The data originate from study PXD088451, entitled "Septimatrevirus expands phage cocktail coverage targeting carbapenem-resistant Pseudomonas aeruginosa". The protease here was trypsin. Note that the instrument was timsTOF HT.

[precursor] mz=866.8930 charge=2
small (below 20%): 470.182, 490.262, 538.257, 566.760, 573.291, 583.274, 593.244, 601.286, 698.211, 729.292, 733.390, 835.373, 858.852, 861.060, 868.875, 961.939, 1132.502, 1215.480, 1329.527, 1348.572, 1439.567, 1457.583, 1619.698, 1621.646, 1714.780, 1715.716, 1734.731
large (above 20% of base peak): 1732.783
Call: LN[Deamidated]GVSEPEEAISDDEK (prob. 85%)
Chemical formula: C71H113N17O33
Intensity explained: 66%
Bond coverage: 4 of 15
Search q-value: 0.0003
What each peak is: y10++ (566.760), a6 (573.291), b6-H2O (583.274), y5 (593.244), b6 (601.286), y10 (1132.502), y12 (1348.572), y15 (1619.698), precursor (1732.783)